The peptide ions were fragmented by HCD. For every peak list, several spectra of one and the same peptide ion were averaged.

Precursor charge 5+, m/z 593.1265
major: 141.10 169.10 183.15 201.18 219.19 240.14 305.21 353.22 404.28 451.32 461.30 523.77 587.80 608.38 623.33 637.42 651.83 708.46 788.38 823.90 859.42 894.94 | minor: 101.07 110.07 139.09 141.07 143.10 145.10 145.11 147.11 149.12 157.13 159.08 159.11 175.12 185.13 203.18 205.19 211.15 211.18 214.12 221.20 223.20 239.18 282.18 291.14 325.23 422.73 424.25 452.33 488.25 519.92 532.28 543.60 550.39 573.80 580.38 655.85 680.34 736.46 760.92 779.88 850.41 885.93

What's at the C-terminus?
K, that is, lysine.

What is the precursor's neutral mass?
Taking the proton mass 1.00728 off the m/z and then multiplying by 5 gives 2960.596 Da.

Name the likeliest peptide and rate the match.
  (+304.21)-GGGRPDMAQAGGTDAAALPAALASVK(+304.21) - high, 99%

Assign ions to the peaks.
mz,ion
451.32,y1
550.39,y2
637.42,y3
708.46,y4
422.73,b6++
488.25,b7++
523.77,b8++
587.80,b9++
623.33,b10++
651.83,b11++
680.34,b12++
788.38,b14++
823.90,b15++
859.42,b16++
894.94,b17++
850.41,b16-H2O++
885.93,b17-H2O++
214.12,int(AAA)
240.14,int(PAA)
282.18,int(ALP)
353.22,int(AALP)
424.25,int(PAALA)
101.07,imm. Q
305.21,tag ion
452.33,y1 M+1

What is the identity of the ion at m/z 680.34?
m/z 680.34 is assigned as b12++, that is, the first 12 residues (GGGRPDMAQAGG), charge 2+.

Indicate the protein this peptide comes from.
Alanine--tRNA ligase (alaS, P00957), residues 843 to 868.

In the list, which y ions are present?
y1, y2, y3 and y4.